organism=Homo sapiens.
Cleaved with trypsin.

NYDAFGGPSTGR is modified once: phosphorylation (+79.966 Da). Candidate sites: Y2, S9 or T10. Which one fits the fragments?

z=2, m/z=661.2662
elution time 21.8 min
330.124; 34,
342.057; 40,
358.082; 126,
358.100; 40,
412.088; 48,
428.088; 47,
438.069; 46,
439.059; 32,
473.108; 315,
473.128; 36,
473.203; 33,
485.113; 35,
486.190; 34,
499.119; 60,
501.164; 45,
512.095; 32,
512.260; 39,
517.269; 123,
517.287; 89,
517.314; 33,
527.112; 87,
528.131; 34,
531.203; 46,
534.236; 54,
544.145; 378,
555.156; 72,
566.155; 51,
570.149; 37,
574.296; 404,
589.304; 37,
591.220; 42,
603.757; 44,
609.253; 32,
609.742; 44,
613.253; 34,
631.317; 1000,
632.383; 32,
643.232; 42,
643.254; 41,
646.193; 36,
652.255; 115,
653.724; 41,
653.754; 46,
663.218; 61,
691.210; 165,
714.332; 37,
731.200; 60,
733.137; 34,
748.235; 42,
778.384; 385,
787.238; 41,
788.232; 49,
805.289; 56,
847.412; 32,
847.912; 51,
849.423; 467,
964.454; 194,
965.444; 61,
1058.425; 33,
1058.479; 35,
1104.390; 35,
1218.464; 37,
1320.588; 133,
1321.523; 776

The site of modification is Y2; the peptide is NY[+79.9663]DAFGGPSTGR. Putting the modification on Y2 matches y6 at 574.296, y7 at 631.317 and y9 at 849.423; putting it on S9 does not. Checked against y6 at 574.296, y7 at 631.317 and y9 at 849.423: Y2 fits, no fit for T10.

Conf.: near certain
Fragment assignments:
mz,ion
358.082,b2
473.108,b3
517.269,y5
544.145,b4
574.296,y6
631.317,y7
652.255,parent-H2O++
663.218,a5
691.210,b5
748.235,b6
778.384,y8
788.232,b7-NH3
849.423,y9
964.454,y10
1321.523,parent